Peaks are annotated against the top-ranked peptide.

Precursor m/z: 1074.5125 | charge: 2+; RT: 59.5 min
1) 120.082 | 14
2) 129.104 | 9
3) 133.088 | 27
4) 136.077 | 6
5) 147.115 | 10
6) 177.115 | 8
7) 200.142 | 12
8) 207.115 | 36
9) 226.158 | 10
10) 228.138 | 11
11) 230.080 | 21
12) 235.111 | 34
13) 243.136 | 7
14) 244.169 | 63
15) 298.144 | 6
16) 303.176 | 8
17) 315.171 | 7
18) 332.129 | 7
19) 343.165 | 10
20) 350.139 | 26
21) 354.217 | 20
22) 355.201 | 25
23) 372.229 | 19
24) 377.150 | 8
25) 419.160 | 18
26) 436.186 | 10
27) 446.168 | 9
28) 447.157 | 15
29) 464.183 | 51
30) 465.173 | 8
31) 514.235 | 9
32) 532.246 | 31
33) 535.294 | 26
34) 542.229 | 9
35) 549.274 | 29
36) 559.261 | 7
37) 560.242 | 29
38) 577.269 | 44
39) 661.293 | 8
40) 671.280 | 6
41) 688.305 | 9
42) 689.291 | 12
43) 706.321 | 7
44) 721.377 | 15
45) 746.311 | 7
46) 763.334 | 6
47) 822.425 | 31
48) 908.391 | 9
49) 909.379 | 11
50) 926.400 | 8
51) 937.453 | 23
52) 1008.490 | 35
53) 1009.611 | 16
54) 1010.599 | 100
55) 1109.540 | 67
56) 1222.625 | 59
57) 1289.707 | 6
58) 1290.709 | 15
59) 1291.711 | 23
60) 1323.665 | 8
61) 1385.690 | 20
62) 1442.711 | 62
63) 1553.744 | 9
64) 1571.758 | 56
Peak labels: 147.115 is y1+, 244.169 is y2+, 372.229 is y3+, 535.294 is y4+, 721.377 is y5+, 822.425 is y6+, 937.453 is y7+, 1008.490 is y8+, 1109.540 is y9+, 1222.625 is y10+, 1385.690 is y11+, 1442.711 is y12+, 1571.758 is y13+, 235.111 is b2+, 350.139 is b3+, 464.183 is b4+, 577.269 is b5+, 763.334 is b7+, 926.400 is b8+, 129.104 is y1-H2O+, 226.158 is y2-H2O+, 354.217 is y3-H2O+, 355.201 is y3-NH3+, 1553.744 is y13-H2O+, 332.129 is b3-H2O+, 446.168 is b4-H2O+, 447.157 is b4-NH3+, 559.261 is b5-H2O+, 560.242 is b5-NH3+, 688.305 is b6-H2O+, 689.291 is b6-NH3+, 746.311 is b7-NH3+, 908.391 is b8-H2O+, 909.379 is b8-NH3+, 207.115 is a2+, 436.186 is a4+, 549.274 is a5+, 200.142 is int NI-CO, 228.138 is int NI, 230.080 is int DN, 243.136 is int IE, 343.165 is int DNI, 377.150 is int FDN, 120.082 is imm F, 136.077 is imm Y
Call: SFDNIEGYLTADTWYQPK
Match confidence: 99%
PTMs: none
Monoisotopic mass: 2146.9848 Da
Error: +12.0 ppm
Bond coverage: 16 of 17
Organism: Leuconostoc gelidum
Stretches of unproven order: S1-F2

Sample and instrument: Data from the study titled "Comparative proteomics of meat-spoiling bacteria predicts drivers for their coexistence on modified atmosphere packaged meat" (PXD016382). Sample conditions: material: bacterial cells; medium: meat simulation medium; time: exponential growth phase. The proteins underwent trypsin digestion. The peptide ions were fragmented by HCD; the mass spectrometer was Q Exactive HF-X.